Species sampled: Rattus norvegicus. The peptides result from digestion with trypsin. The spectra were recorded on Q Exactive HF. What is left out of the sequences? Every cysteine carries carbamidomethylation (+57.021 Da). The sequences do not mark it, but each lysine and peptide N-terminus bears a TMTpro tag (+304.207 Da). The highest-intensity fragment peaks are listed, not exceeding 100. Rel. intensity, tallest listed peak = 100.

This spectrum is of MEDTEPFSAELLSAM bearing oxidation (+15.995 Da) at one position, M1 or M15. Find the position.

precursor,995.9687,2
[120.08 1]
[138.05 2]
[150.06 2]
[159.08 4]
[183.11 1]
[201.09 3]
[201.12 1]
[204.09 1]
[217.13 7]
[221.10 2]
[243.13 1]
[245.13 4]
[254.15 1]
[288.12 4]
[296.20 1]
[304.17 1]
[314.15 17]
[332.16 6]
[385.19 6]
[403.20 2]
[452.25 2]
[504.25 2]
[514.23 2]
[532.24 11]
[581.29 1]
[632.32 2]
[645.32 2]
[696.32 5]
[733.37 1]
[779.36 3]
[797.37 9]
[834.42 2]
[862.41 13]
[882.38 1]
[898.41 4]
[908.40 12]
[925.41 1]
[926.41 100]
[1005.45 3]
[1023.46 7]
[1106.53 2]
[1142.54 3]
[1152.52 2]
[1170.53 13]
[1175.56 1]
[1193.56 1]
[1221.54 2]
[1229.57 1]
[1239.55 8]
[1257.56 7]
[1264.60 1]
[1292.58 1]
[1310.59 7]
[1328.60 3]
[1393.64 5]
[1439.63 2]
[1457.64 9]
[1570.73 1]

b4 at 797.37, b5 at 926.41 and b7 at 1170.53 can be matched with the modification on M1, but not with it on M15. Site: M1. Peptide: M(+15.99)EDTEPFSAELLSAM.

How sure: firm
Peak assignments:
120.08  imm F
150.06  y1
159.08  internal SA
183.11  internal LS-H2O
201.09  internal AE
201.12  internal LS
217.13  internal PF-CO
221.10  y2
243.13  internal EL
245.13  internal PF
288.12  internal SAE
314.15  internal PFS-H2O
332.16  internal PFS
403.20  y4-H2O
452.25  b1
532.24  internal PFSAE
581.29  b2
632.32  b3-CH4SO
645.32  y6-H2O
696.32  b3
733.37  b4-CH4SO
779.36  b4-H2O
797.37  b4
862.41  b5-CH4SO
898.41  a5
908.40  b5-H2O
926.41  b5
1005.45  b6-H2O
1023.46  b6
1106.53  b7-CH4SO
1142.54  a7
1152.52  b7-H2O
1170.53  b7
1193.56  b8-CH4SO
1229.57  a8
1239.55  b8-H2O
1257.56  b8
1264.60  b9-CH4SO
1310.59  b9-H2O
1328.60  b9
1393.64  b10-CH4SO
1439.63  b10-H2O
1457.64  b10
1570.73  b11